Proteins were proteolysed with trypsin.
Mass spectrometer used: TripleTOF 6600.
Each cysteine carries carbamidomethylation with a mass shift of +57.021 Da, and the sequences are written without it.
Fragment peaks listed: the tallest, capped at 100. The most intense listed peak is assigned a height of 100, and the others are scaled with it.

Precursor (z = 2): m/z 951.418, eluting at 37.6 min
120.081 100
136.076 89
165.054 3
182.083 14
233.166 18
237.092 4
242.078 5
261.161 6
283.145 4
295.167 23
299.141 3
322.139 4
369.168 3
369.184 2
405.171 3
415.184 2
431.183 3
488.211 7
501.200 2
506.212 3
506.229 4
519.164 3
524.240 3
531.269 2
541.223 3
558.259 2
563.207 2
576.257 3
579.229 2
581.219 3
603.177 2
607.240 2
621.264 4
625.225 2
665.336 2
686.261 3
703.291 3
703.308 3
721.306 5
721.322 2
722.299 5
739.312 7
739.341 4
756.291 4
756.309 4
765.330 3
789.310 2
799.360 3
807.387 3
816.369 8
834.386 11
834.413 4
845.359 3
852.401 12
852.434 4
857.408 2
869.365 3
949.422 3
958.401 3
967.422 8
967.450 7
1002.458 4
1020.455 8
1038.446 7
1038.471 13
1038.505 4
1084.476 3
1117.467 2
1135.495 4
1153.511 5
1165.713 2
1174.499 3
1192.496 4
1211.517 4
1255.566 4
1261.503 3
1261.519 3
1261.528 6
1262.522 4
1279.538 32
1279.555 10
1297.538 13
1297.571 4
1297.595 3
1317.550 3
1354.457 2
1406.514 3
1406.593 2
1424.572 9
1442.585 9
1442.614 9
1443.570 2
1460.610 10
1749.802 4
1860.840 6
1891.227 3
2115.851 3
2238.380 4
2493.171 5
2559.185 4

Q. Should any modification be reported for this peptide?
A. No reportable modification.

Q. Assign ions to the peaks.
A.
m/z 182.083: y1
m/z 295.167: y2
m/z 322.139: b3
m/z 524.240: b5
m/z 739.312: b7
m/z 852.401: b8
m/z 967.450: b9
m/z 1038.471: b10
m/z 1153.511: b11
m/z 1297.538: b13
m/z 1460.610: b14
m/z 405.171: b4-H2O
m/z 506.229: b5-H2O
m/z 721.322: b7-H2O
m/z 722.299: b7-NH3
m/z 834.386: b8-H2O
m/z 949.422: b9-H2O
m/z 1020.455: b10-H2O
m/z 1135.495: b11-H2O
m/z 1192.496: b12-H2O
m/z 1279.538: b13-H2O
m/z 1442.614: b14-H2O
m/z 1443.570: b14-NH3
m/z 233.166: internal FL-CO
m/z 261.161: internal FL
m/z 415.184: internal LDAD
m/z 120.081: imm F
m/z 136.076: imm Y

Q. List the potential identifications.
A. YGTTTSQLDADGSYFLY (0.99)

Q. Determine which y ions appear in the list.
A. y1 and y2.

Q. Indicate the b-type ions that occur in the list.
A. b3, b5, b7, b8, b9, b10, b11, b13 and b14.

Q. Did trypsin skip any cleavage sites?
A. No missed sites.